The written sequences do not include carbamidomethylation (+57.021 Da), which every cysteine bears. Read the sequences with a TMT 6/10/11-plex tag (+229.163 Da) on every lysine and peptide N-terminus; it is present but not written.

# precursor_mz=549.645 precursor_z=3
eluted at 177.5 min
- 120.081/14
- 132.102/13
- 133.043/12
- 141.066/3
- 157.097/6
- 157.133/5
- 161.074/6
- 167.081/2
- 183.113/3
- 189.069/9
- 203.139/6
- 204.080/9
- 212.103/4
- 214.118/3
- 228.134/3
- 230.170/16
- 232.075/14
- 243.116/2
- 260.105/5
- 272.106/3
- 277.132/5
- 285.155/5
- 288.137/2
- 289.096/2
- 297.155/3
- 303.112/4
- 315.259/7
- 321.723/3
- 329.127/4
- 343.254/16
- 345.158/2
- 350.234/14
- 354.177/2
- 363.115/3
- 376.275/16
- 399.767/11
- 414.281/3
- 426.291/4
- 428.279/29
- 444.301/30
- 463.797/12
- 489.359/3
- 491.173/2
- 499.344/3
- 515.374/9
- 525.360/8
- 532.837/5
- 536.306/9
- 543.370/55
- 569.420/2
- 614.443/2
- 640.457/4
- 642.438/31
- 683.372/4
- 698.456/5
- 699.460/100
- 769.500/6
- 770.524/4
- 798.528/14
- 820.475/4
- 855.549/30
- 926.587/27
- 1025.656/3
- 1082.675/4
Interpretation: ITVVGVGAVGMACAI
Assignment confidence: confident, 99%
Mods: only the fixed ones
Molecular formula: C69[13C]4H128N17[15N]O20S2
Calculated mass: 1645.9098 Da
Species: Homo sapiens
Precursor neutral mass: 1645.913 Da
Order not shown by the fragments: M11-C13
Interpreted peaks:
132.102	y1
203.139	y2
343.254	b1
444.301	b2
543.370	b3
642.438	b4
699.460	b5
798.528	b6
855.549	b7
926.587	b8
1025.656	b9
1082.675	b10
345.158	y3-H2O
426.291	b2-H2O
525.360	b3-H2O
315.259	a1
515.374	a3
614.443	a4
157.097	internal VG
161.074	internal GM-CO
189.069	internal GM
204.080	internal AC-CO
214.118	internal GVG
228.134	internal VGA
232.075	internal AC
260.105	internal GMA
285.155	internal GVGA
288.137	internal VGM
303.112	internal ACA
363.115	internal MAC
133.043	C(cam) immonium
230.170	whole tag

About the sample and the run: Organism of origin: Homo sapiens. Sample conditions: material: lung tissue; clinical group: never-smoker lung adenocarcinoma without EGFR or ALK alteration; extract: tryptic peptides, high-pH reversed-phase fraction, global proteome; fraction: 21. enzyme=trypsin. Instrument and fragmentation method: Q Exactive, HCD.